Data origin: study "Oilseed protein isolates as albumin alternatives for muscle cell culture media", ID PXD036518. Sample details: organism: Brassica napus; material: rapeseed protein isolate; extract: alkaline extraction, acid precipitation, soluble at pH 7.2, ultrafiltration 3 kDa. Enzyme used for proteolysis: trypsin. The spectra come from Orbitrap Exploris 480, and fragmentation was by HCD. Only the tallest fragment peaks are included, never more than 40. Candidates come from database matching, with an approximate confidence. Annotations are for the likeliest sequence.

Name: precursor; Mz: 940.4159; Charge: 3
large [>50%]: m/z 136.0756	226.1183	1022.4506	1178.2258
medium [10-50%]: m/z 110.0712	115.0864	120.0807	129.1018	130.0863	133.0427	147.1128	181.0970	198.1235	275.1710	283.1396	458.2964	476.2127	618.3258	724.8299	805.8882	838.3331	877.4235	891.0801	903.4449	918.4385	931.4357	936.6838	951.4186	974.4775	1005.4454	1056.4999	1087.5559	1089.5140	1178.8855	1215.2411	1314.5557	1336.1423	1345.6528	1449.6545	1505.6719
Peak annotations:
| m/z | ion |
|---|---|
| 147.1128 | y1+ |
| 275.1710 | y2+ |
| 974.4775 | y8+ |
| 1089.5140 | y9+ |
| 724.8299 | y12++ |
| 1505.6719 | y13+ |
| 838.3331 | b8+ |
| 951.4186 | b9+ |
| 476.2127 | b9++ |
| 1022.4506 | b10+ |
| 1314.5557 | b12+ |
| 129.1018 | y1-H2O+ |
| 130.0863 | y1-NH3+ |
| 198.1235 | int. PQ-CO |
| 226.1183 | int. PQ |
| 283.1396 | int. PQG |
| 110.0712 | imm H |
| 120.0807 | imm F |
| 136.0756 | imm Y |
Putative peptide: HPQGSDSELAYEGPDFDDLDENLQK
Probability correct: 90%
Modifications: none; Molecular formula: C120H175N31O48; Theoretical neutral mass: 2818.2206 Da; Precursor mass error: +1.9 ppm; Backbone bonds with an ion: 9 of 24; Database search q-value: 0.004